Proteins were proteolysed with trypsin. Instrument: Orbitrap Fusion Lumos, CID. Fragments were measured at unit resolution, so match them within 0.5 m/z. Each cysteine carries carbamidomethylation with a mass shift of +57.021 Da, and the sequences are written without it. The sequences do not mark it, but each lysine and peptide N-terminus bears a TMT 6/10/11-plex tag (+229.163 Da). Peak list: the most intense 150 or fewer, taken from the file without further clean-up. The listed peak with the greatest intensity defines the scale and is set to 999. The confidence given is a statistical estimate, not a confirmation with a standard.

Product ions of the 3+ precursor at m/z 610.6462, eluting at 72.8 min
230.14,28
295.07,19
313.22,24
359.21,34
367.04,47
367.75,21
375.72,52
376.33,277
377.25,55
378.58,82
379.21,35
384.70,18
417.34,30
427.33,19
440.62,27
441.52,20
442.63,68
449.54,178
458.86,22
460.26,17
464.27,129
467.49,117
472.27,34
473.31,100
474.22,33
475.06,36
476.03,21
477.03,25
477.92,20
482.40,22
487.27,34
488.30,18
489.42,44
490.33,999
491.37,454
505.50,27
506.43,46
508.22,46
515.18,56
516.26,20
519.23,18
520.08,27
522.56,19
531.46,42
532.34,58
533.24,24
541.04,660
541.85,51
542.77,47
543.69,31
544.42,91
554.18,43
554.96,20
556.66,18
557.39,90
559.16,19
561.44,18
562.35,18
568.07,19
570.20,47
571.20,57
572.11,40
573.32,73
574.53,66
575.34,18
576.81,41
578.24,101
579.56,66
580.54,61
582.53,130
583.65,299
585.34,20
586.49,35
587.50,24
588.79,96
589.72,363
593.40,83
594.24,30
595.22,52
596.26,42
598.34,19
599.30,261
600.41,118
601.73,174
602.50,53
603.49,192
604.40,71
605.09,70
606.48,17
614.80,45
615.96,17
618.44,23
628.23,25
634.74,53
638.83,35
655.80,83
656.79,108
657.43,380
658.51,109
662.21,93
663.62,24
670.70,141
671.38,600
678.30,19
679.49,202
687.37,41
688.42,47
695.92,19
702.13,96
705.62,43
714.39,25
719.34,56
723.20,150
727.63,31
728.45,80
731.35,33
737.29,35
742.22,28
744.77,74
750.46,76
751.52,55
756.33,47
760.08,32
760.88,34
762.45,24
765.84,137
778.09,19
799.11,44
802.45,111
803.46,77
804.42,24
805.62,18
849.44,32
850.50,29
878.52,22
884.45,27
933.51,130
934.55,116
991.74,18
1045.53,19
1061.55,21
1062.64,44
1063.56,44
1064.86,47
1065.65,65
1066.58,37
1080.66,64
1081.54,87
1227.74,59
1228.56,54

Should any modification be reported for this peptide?
Yes. To report: oxidation on M7 and oxidation on M8.

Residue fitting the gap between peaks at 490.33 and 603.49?
It works out to 113.16, which fits leucine or isoleucine (L/I) (residue mass 113.08).

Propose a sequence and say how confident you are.
1. EQLSDMM[Oxidation]M[Oxidation]INK, 95%

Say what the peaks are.
359.21 b1 | 376.33 y1 | 377.25 y1 M+1 | 449.54 y5++ | 467.49 b6++ | 473.31 y2-NH3 | 474.22 y2-NH3 M+1 | 487.27 b2 | 490.33 y2 | 541.04 b7++ | 603.49 y3 | 604.40 y3 M+1 | 670.70 b9++ | 687.37 b4 | 750.46 y4 | 802.45 b5 | 933.51 b6

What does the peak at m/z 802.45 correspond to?
What appears at m/z 802.45 is b5, namely the first 5 residues (EQLSD), charge 1+.

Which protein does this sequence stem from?
Ras GTPase-activating-like protein IQGAP1 (IQGAP1, P46940), residues 943 to 953.

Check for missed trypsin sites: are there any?
It has none.